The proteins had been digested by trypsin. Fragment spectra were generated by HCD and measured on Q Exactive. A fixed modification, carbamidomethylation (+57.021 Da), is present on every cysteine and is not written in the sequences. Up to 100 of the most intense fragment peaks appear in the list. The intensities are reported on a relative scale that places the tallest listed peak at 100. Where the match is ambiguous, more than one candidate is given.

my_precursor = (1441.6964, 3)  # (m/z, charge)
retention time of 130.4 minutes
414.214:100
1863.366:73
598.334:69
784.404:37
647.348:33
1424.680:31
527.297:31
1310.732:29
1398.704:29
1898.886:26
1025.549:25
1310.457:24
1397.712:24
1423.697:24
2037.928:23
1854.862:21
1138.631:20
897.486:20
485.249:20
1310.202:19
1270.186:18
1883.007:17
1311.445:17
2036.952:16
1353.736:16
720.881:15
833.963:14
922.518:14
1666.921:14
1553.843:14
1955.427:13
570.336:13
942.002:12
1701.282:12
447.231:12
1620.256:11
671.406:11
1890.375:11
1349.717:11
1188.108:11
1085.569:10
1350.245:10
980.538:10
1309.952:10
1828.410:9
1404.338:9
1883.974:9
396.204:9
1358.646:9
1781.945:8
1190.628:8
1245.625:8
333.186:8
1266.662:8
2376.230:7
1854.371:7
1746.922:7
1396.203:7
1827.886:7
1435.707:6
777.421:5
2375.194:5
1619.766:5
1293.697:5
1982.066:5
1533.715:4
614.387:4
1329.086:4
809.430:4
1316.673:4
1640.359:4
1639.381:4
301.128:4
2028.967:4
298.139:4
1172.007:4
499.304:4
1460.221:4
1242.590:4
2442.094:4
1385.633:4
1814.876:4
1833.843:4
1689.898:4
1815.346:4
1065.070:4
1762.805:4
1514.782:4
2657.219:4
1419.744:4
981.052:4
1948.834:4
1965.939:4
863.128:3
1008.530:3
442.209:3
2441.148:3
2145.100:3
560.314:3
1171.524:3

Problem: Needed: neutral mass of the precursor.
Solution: The value is 4322.067 Da, the product of (m/z − 1.00728) and 3.

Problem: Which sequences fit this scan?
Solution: IHYIAPNIYCCGAGTAADTEYVTDLISSQIQLHSLNTGR
Certainty: 0.99

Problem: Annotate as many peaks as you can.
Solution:
ion	m/z
int(HY)	301.128
y3	333.186
b3-H2O	396.204
b3	414.214
y4	447.231
int(HYIA)	485.249
a4	499.304
b4	527.297
y5	560.314
a5	570.336
b5	598.334
y6	647.348
y13²⁺	720.881
y14²⁺	777.421
y7	784.404
b7	809.430
y15²⁺	833.963
y8	897.486
b8	922.518
y17²⁺	942.002
y9-NH3	1008.530
y9	1025.549
b9	1085.569
y10	1138.631
b21²⁺	1171.524
y21²⁺	1188.108
b10	1245.625
y24²⁺	1316.673
b24²⁺	1329.086
y12	1353.736
b25²⁺	1385.633
parent-H2O³⁺	1435.707
b13	1533.715
y14	1553.843
y30²⁺	1619.766
y30²⁺ isotope	1620.256
y15	1666.921
y31²⁺	1701.282
b16	1762.805
y16	1781.945
y33²⁺	1814.876
b17	1833.843
y34-H2O²⁺	1854.371
y34-NH3²⁺	1854.862
y34²⁺	1863.366
y17	1883.007
y35-NH3²⁺	1890.375
y35²⁺	1898.886
b18	1948.834
y36²⁺	1955.427
y18	1982.066
y37²⁺	2036.952
b37-NH3²⁺	2037.928
y19	2145.100
y21	2375.194

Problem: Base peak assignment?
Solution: The signal at m/z 414.214 is annotated b3: the first 3 residues (IHY), charge 1+.

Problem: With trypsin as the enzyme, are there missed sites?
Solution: No site was missed.

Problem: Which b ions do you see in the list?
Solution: b3, b4, b5, b7, b8, b9, b10, b13, b16, b17, b18, b21, b24 and b25.